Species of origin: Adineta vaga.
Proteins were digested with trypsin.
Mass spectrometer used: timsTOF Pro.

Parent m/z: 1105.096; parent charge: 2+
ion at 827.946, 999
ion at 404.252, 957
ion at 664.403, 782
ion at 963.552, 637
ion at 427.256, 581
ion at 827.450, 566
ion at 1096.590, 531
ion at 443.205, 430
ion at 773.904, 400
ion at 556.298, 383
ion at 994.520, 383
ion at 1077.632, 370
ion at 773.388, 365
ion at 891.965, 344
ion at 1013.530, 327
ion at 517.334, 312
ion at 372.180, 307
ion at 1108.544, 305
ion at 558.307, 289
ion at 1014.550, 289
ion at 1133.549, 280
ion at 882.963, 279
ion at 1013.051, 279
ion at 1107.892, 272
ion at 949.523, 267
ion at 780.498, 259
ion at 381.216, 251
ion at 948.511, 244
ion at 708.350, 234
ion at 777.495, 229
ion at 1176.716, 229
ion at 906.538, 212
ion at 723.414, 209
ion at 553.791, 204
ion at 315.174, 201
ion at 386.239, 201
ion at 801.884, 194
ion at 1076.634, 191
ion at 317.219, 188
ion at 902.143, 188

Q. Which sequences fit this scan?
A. AIEIEPDHEVLGELFLSLGK [99%]

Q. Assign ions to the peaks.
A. y3 (317.219); y4 (404.252); y5 (517.334); y6 (664.403); y7 (777.495); y8 (906.538); y9 (963.552); y10 (1076.634); y15^2+ (827.450); y16^2+ (891.965); y17^2+ (948.511); b4 (427.256); b5 (556.298); b10 (1133.549); b14^2+ (773.388); y4-18 (386.239); y16-18^2+ (882.963); b18-18^2+ (994.520); prec-17^2+ (1096.590); int EIE (372.180); y15^2+ 13C (827.946)

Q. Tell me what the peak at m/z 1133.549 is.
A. At m/z 1133.549: b10, corresponding to the first 10 residues (AIEIEPDHEV), charge 1+.

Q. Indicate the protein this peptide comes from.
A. IPO4/5-like TPR repeats domain-containing protein (JYZ213_LOCUS26809, A0A814W2M3, Adineta steineri), residues 962 to 981; number of other genes with the same peptide: 6.

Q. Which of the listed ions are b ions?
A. b4, b5, b10 and b14.

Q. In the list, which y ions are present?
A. y3, y4, y5, y6, y7, y8, y9, y10, y15, y16 and y17.